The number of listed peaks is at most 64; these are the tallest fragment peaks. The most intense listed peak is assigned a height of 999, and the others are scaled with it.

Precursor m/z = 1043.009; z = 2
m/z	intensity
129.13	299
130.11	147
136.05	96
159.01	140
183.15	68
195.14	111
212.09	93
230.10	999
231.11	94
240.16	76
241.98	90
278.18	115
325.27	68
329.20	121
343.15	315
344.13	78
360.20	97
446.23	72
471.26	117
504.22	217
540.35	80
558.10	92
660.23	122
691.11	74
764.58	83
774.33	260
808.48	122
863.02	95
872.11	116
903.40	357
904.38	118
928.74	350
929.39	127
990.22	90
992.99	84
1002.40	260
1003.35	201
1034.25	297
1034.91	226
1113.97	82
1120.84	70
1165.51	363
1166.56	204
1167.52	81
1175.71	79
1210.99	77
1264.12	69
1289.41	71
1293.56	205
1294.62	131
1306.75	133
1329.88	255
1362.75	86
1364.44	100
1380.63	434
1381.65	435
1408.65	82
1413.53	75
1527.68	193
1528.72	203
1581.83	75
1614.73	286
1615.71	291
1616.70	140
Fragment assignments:
  278.18 y2 +MK
  504.22 y4 +PE
  660.23 y5 +R
  903.40 y7 +EN
  1002.40 y8 +V
  1165.51 y9 +Y
  1293.56 y10 +Q
  1380.63 y11 +S
  691.11 y11++
  1527.68 y12 +F
  764.58 y12++
  1614.73 y13 +S
  872.11 y14++ +Q
  928.74 y15++ +L
  230.10 b2 +TQ
  343.15 b3 +L
  471.26 b4 +Q
  558.10 b5 +S
  1581.83 b13
  129.13 y1-H2O
  863.02 y14-H2O++
  212.09 b2-H2O
  325.27 b3-H2O
  540.35 b5-H2O
  1408.65 b12-NH3
  774.33 y6 or b7-H2O
  1034.25 prec-H2O++
  1034.91 prec-NH3++
  136.05 imm Y
  904.38 y7 isotope
  1003.35 y8 isotope
  1166.56 y9 isotope
  1294.62 y10 isotope
  1381.65 y11 isotope
  1528.72 y12 isotope
  1615.71 y13 isotope
Match: TQLQSFSQYVENRPEMK
Probability: 99%
Formula: C90H141N25O30S | Calculated mass: 2083.9997 Da | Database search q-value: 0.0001 | Precursor neutral mass: 2084.003 Da | Order not shown by the fragments: T1-Q2, E11-N12, P14-E15, M16-K17

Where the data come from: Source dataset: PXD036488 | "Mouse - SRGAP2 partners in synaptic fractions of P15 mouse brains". This sample is of Mus musculus origin. Sample conditions: strain: Swiss; material: brain synaptic membrane fraction; time: postnatal day 15; extract: co-immunoprecipitation, on-bead tryptic digest. Digested with trypsin. The instrument in this experiment was Orbitrap Fusion; ions were fragmented by HCD. Low-resolution MS/MS; allow 0.5 m/z on fragment masses.